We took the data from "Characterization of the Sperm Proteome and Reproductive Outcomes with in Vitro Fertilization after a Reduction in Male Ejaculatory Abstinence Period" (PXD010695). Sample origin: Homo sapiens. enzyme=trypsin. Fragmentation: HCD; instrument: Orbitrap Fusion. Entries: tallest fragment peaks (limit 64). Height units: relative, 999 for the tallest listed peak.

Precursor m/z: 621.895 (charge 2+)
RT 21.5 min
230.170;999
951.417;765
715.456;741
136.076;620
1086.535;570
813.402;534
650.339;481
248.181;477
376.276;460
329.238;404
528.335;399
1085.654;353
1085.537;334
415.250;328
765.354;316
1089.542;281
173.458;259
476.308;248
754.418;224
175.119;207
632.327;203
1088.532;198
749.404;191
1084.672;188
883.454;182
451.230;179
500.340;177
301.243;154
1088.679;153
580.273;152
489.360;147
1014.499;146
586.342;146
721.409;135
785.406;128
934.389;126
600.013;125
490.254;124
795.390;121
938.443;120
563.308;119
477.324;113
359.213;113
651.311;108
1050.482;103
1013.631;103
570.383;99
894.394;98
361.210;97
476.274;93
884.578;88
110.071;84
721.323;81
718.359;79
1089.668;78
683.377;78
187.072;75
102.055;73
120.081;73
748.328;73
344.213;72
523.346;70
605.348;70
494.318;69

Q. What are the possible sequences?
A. (tmt)-GQIPEIK(tmt) (confidence 90%)

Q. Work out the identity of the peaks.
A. 102.055 E immonium | 230.170 intact tag | 376.276 y(1) | 415.250 b(2) | 489.360 y(2) | 500.340 a(3) | 528.335 b(3) | 715.456 y(4)

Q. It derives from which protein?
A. Prefoldin subunit 3 (VBP1, P61758), residues 76 to 82.